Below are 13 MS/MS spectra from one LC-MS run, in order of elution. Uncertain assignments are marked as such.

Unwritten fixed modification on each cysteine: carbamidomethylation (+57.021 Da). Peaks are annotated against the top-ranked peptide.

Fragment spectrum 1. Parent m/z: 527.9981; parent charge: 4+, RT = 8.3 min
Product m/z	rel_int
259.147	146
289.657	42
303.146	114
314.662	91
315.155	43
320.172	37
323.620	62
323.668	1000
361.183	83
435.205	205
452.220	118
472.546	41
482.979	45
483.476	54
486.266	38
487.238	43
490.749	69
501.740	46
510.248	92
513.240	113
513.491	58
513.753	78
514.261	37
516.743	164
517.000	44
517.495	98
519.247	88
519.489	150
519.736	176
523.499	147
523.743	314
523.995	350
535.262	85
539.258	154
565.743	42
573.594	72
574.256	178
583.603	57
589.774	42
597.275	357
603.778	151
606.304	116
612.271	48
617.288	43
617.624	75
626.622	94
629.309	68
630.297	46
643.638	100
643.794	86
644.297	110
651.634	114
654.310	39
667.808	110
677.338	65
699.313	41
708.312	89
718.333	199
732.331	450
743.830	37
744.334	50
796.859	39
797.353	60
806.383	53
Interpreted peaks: nothing assigned
Candidates, best first: unassigned

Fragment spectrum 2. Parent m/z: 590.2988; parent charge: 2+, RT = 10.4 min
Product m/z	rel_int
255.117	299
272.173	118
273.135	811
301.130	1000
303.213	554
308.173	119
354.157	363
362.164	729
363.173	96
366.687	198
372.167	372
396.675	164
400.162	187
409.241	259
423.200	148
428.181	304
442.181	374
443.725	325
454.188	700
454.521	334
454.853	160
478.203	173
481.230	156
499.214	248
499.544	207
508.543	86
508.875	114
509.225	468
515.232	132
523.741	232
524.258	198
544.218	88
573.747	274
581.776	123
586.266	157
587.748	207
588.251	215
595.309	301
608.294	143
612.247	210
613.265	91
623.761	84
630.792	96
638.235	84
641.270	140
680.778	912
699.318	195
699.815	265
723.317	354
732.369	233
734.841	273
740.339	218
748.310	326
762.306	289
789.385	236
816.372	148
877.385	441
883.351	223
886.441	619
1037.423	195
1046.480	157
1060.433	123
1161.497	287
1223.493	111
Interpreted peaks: nothing assigned
Candidates, best first: no reliable match

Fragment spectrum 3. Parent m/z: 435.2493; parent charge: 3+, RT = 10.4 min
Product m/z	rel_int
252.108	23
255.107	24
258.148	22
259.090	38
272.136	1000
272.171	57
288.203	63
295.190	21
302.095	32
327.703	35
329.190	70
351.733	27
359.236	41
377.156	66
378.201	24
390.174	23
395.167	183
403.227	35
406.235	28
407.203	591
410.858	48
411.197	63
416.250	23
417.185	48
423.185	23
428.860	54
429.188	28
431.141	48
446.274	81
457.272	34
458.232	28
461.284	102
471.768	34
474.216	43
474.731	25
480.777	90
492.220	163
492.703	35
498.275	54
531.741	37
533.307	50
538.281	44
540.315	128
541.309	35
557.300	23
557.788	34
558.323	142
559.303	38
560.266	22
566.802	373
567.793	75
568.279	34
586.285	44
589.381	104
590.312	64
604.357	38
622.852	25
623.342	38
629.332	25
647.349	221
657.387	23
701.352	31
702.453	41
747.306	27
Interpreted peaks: nothing assigned
Candidates, best first: not identified

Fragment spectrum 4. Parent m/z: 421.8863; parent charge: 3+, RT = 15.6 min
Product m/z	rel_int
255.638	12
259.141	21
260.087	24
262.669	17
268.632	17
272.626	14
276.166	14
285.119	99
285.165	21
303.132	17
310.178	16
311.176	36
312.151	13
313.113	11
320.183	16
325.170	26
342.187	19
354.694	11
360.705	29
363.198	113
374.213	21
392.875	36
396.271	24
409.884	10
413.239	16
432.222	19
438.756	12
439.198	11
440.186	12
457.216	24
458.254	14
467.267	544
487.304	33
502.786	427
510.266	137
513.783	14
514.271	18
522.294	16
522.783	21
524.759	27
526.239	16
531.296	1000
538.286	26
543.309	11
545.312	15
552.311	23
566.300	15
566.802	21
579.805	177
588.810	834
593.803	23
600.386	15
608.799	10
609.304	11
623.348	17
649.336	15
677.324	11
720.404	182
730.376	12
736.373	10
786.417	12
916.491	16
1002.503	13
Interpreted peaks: nothing assigned
Candidates, best first: none found

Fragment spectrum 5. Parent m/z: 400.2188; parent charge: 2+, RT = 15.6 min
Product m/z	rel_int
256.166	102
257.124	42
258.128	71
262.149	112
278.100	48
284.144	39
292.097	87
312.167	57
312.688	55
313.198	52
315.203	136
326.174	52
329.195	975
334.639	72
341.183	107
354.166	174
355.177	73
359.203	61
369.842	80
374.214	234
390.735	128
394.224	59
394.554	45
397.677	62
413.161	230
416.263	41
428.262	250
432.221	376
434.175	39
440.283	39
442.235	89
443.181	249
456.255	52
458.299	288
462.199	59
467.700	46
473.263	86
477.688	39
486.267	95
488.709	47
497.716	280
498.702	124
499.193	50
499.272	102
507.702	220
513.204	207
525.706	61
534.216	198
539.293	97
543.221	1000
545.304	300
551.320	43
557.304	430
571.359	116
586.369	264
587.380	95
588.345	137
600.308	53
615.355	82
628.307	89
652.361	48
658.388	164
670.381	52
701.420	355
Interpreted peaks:
y3: 329.20
y4: 428.26
y5: 557.30
y6: 670.38
y3-NH3: 312.17
y5-H2O: 539.29
b3-H2O: 354.17
int. EVP: 326.17
Candidates, best first:
- ELEVPGR (probable)
PTMs: none
Matched intensity: 22%
Organism: Myxococcus xanthus
Stretches of unproven order: P5-R7

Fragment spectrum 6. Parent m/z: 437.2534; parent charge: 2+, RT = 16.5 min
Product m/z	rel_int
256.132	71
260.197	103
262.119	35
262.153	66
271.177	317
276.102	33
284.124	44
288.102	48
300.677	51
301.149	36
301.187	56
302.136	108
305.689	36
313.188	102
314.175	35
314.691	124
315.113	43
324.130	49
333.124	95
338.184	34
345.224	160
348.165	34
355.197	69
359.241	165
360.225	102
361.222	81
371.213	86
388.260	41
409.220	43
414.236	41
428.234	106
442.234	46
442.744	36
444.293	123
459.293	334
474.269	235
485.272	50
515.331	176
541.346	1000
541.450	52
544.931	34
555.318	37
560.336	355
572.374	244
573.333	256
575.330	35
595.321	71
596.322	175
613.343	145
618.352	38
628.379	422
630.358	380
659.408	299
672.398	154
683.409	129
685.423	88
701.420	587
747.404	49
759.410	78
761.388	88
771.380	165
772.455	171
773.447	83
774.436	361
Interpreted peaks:
y2: 260.20
y3: 388.26
y4: 459.29
y5: 572.37
y6: 701.42
y7: 772.46
b3: 302.14
y6-H2O: 683.41
b3-H2O: 284.12
Candidates, best first:
- TAELAQLK (probable)
PTMs: none
Matched intensity: 20%
Organism: Myxococcus xanthus
Stretches of unproven order: L7-K8

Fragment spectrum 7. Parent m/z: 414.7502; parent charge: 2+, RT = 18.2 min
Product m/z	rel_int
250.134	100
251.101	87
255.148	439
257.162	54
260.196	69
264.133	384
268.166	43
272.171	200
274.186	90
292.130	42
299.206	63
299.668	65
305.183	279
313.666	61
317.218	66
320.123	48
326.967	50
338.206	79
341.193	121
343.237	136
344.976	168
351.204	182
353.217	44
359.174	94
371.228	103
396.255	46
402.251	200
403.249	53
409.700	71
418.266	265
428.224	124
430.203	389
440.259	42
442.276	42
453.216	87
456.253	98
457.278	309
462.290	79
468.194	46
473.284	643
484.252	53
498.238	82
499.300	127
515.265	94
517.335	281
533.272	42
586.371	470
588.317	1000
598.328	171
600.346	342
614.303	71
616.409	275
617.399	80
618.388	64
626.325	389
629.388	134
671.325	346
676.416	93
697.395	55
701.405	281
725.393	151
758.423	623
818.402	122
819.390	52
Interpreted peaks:
y2: 274.19
y3: 402.25
y4: 473.28
y5: 586.37
y2-NH3: 257.16
y4-NH3: 456.25
b3-H2O: 338.21
Candidates, best first:
- ELLAQVR (favoured)
Looks chimeric with: GRDTPVVVLSAK (3+), giving y3 305.18, y4 418.27, b4 430.20, y5 517.34, b6 626.33, b7 725.39

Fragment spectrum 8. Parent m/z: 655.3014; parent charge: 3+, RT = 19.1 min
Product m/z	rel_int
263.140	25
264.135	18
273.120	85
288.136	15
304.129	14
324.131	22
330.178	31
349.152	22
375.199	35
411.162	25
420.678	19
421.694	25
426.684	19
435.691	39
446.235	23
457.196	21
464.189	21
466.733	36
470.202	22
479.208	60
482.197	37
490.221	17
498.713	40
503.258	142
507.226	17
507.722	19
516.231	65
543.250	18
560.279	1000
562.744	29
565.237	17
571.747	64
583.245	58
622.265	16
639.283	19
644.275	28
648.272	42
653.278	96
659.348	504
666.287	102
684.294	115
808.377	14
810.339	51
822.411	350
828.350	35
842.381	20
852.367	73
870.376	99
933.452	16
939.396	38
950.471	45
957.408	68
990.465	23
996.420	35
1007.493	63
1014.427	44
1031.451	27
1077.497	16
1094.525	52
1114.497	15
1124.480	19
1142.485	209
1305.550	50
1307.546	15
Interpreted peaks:
y3: 375.20
y4: 446.24
y5: 503.26
y6: 560.28
y7: 659.35
y7++: 330.18
y8: 822.41
y9: 950.47
y10: 1007.49
y11: 1094.53
b10++: 507.23
y6-NH3: 543.25
y9-NH3: 933.45
y9-H2O++: 466.73
y10-NH3: 990.47
y11-NH3: 1077.50
b5-NH3: 464.19
b6-NH3: 565.24
b7-NH3: 666.29
b8-NH3: 852.37
b8-NH3++: 426.68
b9-NH3: 939.40
b9-NH3++: 470.20
b10-NH3: 996.42
b10-NH3++: 498.71
b11-NH3: 1124.48
b11-NH3++: 562.74
b12-NH3++: 644.28
int. YV: 263.14
int. SGQ: 273.12
int. TW: 288.14
int. GQY: 349.15
Candidates, best first:
- NAHSATTWSGQYVGGAEAR picked at isotope +1 (probable)
PTMs: none
Matched intensity: 67%
Stretches of unproven order: N1-W8, E17-R19

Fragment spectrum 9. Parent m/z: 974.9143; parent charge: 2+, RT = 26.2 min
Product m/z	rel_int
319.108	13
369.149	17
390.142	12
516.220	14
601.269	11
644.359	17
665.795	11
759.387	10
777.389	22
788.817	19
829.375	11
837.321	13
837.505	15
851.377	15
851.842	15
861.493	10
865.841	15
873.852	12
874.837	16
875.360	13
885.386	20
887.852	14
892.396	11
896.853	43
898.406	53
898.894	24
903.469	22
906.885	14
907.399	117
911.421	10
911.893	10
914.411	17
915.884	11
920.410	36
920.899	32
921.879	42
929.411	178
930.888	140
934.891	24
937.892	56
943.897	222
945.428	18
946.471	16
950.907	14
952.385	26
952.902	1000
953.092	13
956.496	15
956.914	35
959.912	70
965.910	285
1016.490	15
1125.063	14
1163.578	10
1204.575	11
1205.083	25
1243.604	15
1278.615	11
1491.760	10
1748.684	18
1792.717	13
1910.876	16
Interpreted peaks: nothing assigned
Candidates, best first: none found

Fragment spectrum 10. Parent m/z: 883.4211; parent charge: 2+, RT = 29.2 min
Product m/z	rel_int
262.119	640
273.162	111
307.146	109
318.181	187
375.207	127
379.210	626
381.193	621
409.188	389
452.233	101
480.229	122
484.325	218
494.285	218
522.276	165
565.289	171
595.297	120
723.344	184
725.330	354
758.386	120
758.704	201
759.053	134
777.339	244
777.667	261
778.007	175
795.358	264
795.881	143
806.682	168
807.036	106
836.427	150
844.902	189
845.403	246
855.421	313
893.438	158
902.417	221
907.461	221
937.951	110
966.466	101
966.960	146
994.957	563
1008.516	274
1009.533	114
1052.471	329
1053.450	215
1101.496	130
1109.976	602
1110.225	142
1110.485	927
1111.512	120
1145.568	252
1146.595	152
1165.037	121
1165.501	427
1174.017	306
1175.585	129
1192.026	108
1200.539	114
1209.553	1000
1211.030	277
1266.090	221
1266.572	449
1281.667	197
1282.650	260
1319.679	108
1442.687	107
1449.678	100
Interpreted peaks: nothing assigned
Candidates, best first: none found

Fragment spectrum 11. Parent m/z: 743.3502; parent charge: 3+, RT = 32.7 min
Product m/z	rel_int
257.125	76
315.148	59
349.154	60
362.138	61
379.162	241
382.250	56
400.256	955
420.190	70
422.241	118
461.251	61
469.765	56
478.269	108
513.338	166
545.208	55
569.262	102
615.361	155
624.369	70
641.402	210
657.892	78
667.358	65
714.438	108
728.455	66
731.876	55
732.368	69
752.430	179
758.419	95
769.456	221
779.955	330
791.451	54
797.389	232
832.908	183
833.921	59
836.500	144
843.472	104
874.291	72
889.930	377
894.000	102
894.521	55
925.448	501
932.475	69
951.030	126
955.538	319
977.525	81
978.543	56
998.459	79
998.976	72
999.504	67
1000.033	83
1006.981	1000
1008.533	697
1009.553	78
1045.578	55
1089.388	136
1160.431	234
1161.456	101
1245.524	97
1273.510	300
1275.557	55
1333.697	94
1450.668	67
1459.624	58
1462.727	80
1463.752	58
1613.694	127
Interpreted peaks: nothing assigned
Candidates, best first: no reliable match

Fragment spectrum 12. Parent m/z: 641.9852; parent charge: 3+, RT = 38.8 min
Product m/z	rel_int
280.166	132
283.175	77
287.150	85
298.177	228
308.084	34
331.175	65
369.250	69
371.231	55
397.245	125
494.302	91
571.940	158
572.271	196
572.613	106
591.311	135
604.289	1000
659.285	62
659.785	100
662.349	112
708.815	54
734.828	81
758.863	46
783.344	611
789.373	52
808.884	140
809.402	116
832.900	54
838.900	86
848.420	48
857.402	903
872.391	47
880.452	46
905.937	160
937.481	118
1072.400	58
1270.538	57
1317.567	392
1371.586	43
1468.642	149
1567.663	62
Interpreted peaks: nothing assigned
Candidates, best first: unknown

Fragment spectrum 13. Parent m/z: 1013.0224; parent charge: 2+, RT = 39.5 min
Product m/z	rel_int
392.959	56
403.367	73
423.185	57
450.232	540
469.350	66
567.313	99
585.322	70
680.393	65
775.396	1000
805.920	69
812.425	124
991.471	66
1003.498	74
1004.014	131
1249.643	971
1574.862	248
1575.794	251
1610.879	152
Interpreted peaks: nothing assigned
Candidates, best first: none found

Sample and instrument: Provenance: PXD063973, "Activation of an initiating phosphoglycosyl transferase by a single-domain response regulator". In terms of species, the sample is from Myxococcus xanthus DK 1622. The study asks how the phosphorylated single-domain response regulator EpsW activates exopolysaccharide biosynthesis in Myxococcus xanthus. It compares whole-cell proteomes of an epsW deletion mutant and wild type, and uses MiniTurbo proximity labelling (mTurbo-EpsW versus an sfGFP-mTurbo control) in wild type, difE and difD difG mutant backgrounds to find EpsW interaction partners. Sample details: strain: DK1622 background; material: cells. Protease used: trypsin. Instrument and fragmentation method: Orbitrap Exploris 480, HCD.